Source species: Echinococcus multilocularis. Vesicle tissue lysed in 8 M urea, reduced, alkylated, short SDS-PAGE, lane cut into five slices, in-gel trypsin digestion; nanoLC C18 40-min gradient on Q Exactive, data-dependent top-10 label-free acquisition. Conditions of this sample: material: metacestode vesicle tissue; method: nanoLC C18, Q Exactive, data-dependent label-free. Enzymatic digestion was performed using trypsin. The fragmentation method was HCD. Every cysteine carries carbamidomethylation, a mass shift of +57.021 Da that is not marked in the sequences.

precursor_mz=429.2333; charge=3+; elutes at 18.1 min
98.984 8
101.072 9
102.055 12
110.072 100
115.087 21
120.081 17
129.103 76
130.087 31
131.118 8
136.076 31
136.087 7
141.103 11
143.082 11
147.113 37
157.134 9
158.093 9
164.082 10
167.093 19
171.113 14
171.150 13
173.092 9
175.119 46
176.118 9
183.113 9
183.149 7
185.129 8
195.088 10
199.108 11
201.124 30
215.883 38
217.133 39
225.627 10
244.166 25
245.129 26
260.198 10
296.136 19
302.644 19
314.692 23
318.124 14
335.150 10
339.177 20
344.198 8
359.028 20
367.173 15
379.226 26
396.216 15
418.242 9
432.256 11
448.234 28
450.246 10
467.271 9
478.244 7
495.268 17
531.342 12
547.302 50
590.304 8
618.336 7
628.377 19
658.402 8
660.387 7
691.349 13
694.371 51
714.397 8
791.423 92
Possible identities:
* KATGHPFVLCR: very high, 99%
Formula: C57H92N18O14S
Mass error: +1.5 ppm
Matched intensity: 41%
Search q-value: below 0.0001
Organism: Echinococcus multilocularis
Neutral mass: 1284.678 Da
Order not fixed by the main ion series: K1-H5
Assigned peaks:
y1: 175.119
y2: 335.150
y3: 448.234
y4: 547.302
y5: 694.371
y6: 791.423
y6(2+): 396.216
b5: 495.268
y1-NH3: 158.093
y2-NH3: 318.124
y5-NH3(2+): 339.177
b2-NH3: 183.113
b5-NH3: 478.244
b9-H2O(2+): 467.271
TGH internal: 296.136
PFV internal: 344.198
ATGH internal: 367.173
immonium H: 110.072
immonium F: 120.081